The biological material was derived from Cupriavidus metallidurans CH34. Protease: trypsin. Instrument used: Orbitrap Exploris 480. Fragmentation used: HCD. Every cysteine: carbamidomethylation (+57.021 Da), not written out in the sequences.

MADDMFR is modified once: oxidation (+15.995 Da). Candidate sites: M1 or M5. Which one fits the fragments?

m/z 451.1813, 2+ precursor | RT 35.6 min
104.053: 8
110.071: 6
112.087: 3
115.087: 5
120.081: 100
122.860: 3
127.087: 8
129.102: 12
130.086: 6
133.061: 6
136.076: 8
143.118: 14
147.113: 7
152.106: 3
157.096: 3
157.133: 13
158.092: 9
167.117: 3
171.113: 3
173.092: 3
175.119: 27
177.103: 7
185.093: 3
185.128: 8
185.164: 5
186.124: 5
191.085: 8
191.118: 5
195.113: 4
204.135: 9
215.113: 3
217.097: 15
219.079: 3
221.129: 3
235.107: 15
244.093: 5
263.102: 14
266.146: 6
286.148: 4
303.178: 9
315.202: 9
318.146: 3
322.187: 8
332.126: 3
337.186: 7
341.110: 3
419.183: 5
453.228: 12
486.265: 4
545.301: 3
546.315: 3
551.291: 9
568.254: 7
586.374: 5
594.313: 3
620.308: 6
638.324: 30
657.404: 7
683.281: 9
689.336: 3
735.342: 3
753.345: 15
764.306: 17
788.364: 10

With the modification on M1 there is a fit to y3 at 453.228, y4 at 568.254 and y5 at 683.281; with it on M5 there is not. The peptide is M[Oxidation]ADDMFR, with the modification on M1.

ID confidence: 99%
Peak identities: 104.053 imm. M, 112.087 imm. R-17, 120.081 imm. F, 158.092 y1-17, 175.119 y1, 191.085 a2, 219.079 b2, 322.187 y2, 419.183 precursor-64^2, 453.228 y3, 568.254 y4, 683.281 y5